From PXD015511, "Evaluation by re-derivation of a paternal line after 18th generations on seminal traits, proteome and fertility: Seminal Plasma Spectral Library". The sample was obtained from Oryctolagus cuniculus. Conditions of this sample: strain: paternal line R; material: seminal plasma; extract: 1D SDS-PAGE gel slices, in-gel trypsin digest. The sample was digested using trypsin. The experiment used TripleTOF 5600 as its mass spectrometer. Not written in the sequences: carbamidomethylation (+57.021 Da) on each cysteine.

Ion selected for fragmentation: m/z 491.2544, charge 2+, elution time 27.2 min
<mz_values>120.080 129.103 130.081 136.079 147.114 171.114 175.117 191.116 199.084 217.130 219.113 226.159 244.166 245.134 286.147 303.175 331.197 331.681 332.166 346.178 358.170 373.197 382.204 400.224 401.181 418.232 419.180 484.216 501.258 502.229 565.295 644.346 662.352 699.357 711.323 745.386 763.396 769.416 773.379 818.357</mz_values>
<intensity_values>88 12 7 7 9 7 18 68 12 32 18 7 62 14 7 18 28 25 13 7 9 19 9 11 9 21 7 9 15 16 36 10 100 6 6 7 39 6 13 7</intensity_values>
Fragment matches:
mz,ion
120.080,immonium F
129.103,y1-18
147.114,y1
191.116,a2
219.113,b2
244.166,y2
331.197,y3
331.681,y6^2
346.178,int. FTP
373.197,y7-18^2
382.204,y7^2
400.224,y4-18
418.232,y4
565.295,y5
644.346,y6-18
662.352,y6
745.386,y7-18
763.396,y7
Top hit: AFTPFSSPK - 99%
Molecular formula: C47H68N10O13
Calculated mass: 980.4967 Da
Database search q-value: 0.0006
Organism: Oryctolagus cuniculus
Measured neutral mass: 980.494 Da